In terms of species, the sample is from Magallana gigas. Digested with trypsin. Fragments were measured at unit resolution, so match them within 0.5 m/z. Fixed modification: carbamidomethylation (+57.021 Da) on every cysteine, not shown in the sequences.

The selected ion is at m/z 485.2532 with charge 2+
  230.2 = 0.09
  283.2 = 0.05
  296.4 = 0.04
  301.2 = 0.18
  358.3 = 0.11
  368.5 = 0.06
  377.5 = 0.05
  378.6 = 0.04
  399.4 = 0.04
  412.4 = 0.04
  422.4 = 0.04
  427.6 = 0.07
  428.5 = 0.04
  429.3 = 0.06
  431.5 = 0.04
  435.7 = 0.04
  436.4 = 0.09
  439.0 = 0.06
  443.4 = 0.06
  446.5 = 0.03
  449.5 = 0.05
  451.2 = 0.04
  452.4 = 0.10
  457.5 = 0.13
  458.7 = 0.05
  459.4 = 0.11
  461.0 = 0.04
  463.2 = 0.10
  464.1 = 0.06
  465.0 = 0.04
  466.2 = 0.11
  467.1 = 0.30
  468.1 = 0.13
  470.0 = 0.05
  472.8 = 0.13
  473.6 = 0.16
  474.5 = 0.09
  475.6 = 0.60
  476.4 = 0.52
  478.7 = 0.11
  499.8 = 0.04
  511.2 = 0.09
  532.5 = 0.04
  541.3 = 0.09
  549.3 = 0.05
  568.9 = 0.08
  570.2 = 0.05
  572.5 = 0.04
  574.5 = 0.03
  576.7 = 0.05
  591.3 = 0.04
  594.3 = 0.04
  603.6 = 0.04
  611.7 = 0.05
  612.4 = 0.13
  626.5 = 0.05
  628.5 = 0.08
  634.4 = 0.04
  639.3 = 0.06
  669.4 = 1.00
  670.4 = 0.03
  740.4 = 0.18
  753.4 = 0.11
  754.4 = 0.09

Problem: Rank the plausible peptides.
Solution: DGQPLTPNK 0.99

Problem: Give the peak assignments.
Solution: 358.3 y3, 459.4 y4, 230.2 y4^2, 572.5 y5, 669.4 y6, 301.2 b3, 612.4 b6, 283.2 b3-H2O, 594.3 b6-H2O, 670.4 y6 M+1

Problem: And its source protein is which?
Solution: Basigin (CGI_10013707, K1Q7U7), residues 250 to 258 (not unique: other genes encoding it, 2).

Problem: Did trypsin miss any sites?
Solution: Zero missed sites.

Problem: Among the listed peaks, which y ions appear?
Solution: y3, y4, y5 and y6.